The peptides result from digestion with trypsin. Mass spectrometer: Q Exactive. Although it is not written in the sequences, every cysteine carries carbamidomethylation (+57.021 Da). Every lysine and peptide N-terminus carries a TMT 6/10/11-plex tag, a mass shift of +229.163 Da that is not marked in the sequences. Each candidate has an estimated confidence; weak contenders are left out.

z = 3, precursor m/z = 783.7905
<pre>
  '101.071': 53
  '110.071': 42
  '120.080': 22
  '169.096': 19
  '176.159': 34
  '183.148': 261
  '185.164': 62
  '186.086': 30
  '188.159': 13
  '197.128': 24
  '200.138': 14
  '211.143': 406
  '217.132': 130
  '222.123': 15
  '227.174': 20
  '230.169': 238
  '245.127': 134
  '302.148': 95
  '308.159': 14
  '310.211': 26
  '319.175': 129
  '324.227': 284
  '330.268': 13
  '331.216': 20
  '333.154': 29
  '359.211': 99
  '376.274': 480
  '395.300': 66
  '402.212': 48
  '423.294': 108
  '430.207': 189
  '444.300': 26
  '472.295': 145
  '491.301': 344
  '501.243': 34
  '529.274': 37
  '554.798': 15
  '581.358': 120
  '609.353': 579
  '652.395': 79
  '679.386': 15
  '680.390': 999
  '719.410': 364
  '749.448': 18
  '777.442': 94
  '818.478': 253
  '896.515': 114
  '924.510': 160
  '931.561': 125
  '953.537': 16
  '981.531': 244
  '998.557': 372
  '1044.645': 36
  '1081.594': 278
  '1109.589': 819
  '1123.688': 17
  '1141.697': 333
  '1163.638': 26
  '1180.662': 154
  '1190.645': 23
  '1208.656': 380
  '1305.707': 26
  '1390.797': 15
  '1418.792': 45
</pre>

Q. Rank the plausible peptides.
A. ELHAPFGQVPLLVIDDK (prob. 99%)

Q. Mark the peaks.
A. immonium Q = 101.07 | immonium H = 110.07 | immonium F = 120.08 | int. AP = 169.10 | int. PL-CO = 183.15 | int. GQ = 186.09 | int. VP = 197.13 | int. PL = 211.14 | int. PF-CO = 217.13 | int. LL = 227.17 | intact tag = 230.17 | int. PF = 245.13 | int. PFG = 302.15 | int. VPL = 310.21 | int. PLL = 324.23 | a1 = 331.22 | int. FGQ = 333.15 | b1 = 359.21 | y1 = 376.27 | int. VPLL = 423.29 | int. PFGQ = 430.21 | a2 = 444.30 | b2 = 472.30 | y2 = 491.30 | int. PFGQV = 529.27 | a3 = 581.36 | b3 = 609.35 | a4 = 652.40 | b4 = 680.39 | y4 = 719.41 | a5 = 749.45 | b5 = 777.44 | y5 = 818.48 | a6 = 896.52 | b6 = 924.51 | y6 = 931.56 | a7 = 953.54 | b7 = 981.53 | y7 = 1044.65 | a8 = 1081.59 | b8 = 1109.59 | y8-H2O = 1123.69 | y8 = 1141.70 | a9 = 1180.66 | b9-H2O = 1190.65 | b9 = 1208.66 | b10 = 1305.71 | a11 = 1390.80 | b11 = 1418.79

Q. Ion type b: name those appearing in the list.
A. b1, b2, b3, b4, b5, b6, b7, b8, b9, b10 and b11.

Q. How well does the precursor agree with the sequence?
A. From the calculated m/z, 783.7909, an error of -0.5 ppm follows.

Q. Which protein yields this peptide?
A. Glutathione transferase (NEMVEDRAFT_v1g162659, A7RTW9), residues 45 to 61.

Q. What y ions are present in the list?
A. y1, y2, y4, y5, y6, y7 and y8.